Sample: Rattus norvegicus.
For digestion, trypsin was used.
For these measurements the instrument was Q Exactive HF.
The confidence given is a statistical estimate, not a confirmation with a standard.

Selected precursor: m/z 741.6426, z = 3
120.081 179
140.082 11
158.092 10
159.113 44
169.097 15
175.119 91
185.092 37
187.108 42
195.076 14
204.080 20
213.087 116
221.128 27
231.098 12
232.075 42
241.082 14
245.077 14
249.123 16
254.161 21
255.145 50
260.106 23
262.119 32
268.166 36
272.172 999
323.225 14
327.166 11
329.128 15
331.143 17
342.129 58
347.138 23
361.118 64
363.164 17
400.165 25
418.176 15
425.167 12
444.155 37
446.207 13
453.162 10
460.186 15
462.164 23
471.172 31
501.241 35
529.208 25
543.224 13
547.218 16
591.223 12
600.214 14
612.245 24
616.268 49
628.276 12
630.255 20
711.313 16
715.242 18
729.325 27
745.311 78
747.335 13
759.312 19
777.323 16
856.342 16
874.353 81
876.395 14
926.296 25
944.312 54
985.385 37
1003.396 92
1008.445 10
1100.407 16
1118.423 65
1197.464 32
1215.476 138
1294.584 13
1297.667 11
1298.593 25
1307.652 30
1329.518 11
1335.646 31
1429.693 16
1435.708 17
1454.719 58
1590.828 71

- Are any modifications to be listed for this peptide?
  Yes. Modification(s): carbamidomethylation on C4.

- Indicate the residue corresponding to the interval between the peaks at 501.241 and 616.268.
  That is a gap of 115.027, so it matches aspartate (D) (residue mass 115.027).

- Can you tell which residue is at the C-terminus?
  R (arginine).

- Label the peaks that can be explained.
  175.119	y1
272.172	y2
501.241	y4
616.268	y5
745.311	y6
874.353	y7
1003.396	y8
1118.423	y9
1215.476	y10
1329.518	y11
187.108	b2
446.207	b4
747.335	b7
1008.445	b9
158.092	y1-NH3
254.161	y2-H2O
255.145	y2-NH3
856.342	y7-H2O
985.385	y8-H2O
1100.407	y9-H2O
1197.464	y10-H2O
169.097	b2-H2O
268.166	b3-H2O
628.276	b6-H2O
729.325	b7-H2O
876.395	b8-H2O
159.113	a2
185.092	int PD-CO
204.080	int C[Carbamidomethyl]A-CO
213.087	int PD
221.128	int TF-CO
231.098	int ET
232.075	int C[Carbamidomethyl]A
245.077	int DE
249.123	int TF
260.106	int VC[Carbamidomethyl]
262.119	int FN
329.128	int SVC[Carbamidomethyl]-H2O
331.143	int VC[Carbamidomethyl]A
342.129	int PDE
347.138	int SVC[Carbamidomethyl]
361.118	int C[Carbamidomethyl]AE
363.164	int TFN
418.176	int SVC[Carbamidomethyl]A
460.186	int VC[Carbamidomethyl]AE
462.164	int C[Carbamidomethyl]AET
471.172	int PDEE
600.214	int PDEEE
715.242	int PDEEED
120.081	imm F

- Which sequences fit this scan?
  - VSVC[Carbamidomethyl]AETFNPDEEEDNDPR: firm, 99%

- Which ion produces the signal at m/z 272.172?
  The ion at m/z 272.172 is y2, corresponding to the last 2 residues (PR), charge 1+.

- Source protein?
  cAMP-dependent protein kinase type II-alpha regulatory subunit (Prkar2a, P12368), residues 96 to 114.

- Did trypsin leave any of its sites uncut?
  There are none.

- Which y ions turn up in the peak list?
  y1, y2, y4, y5, y6, y7, y8, y9, y10 and y11.